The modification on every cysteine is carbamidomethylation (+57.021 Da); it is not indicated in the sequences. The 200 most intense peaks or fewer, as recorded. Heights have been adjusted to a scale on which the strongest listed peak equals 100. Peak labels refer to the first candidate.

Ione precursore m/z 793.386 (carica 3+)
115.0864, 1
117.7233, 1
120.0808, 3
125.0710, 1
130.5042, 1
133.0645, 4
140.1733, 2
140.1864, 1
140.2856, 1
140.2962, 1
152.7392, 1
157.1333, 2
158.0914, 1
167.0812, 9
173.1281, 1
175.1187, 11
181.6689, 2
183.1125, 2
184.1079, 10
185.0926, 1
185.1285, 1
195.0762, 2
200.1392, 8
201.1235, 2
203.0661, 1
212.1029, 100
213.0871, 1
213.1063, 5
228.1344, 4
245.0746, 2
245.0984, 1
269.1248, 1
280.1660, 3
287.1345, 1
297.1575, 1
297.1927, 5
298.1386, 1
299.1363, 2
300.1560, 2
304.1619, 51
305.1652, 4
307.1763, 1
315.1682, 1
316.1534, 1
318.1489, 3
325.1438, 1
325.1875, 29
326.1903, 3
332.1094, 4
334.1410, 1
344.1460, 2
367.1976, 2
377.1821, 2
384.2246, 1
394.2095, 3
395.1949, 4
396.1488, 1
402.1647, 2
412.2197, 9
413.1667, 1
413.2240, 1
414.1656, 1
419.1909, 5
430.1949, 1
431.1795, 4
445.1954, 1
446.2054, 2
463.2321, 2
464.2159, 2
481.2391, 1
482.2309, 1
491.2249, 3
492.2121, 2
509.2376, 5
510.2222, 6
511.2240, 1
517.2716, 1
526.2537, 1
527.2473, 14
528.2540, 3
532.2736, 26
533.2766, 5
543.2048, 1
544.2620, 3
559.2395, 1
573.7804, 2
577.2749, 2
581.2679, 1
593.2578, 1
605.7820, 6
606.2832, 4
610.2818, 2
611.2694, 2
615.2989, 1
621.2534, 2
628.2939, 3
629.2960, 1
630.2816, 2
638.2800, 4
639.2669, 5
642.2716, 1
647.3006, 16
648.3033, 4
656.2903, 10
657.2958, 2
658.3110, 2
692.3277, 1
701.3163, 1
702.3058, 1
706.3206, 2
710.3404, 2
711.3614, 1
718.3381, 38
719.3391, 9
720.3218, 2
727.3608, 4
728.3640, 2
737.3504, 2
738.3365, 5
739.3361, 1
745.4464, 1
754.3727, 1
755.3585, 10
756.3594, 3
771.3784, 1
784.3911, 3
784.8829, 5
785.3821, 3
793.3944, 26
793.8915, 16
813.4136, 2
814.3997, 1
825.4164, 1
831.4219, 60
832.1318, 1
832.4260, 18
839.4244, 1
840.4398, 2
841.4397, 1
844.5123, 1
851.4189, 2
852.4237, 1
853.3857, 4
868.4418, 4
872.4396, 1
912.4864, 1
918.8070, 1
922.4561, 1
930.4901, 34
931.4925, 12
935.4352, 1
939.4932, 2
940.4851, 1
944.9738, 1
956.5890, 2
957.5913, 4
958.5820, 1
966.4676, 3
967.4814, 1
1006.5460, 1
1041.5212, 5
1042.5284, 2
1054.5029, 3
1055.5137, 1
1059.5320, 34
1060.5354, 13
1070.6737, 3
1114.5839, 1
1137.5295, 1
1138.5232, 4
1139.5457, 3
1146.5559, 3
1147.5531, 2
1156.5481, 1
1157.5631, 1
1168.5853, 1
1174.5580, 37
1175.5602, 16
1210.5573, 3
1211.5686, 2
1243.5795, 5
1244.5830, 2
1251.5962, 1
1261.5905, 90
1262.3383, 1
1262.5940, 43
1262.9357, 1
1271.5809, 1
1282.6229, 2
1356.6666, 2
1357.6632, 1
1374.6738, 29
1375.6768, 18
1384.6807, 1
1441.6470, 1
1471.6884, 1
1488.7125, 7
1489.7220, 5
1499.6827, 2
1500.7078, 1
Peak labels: 120.0808: immonium F, 157.1333: a2, 158.0914: y1-NH3, 175.1187: y1, 185.1285: b2, 300.1560: b3, 573.7804: y9-CH4SO++, 577.2749: y4, 605.7820: y9++, 606.2832: y9++ iso1, 706.3206: y5, 711.3614: b7, 839.4244: b9, 853.3857: y6, 966.4676: y7, 1146.5559: y9-CH4SO, 1147.5531: y9-CH4SO iso1, 1168.5853: b12, 1210.5573: y9, 1211.5686: y9 iso1
Rank 1: AIDPNSIGAVTEPM(ox)LFEWTDR
How sure: 0.90
Modified residues: oxidation on M14
Chemical formula: C105H160N26O35S
Bonds covered: 10 of 20
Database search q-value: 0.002
Source protein: 3-hydroxyacyl-thioester dehydratase Y (htdY, I6YBZ8)
Organism: Mycobacterium tuberculosis
Measured neutral mass: 2377.136 Da

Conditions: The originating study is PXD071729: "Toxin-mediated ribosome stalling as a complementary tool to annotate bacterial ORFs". Sample: Mycobacterium tuberculosis H37Rv. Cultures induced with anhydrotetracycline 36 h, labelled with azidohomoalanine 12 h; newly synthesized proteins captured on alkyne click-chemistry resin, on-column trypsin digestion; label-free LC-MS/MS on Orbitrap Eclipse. Proteins were proteolysed with trypsin. Instrument | Orbitrap Eclipse.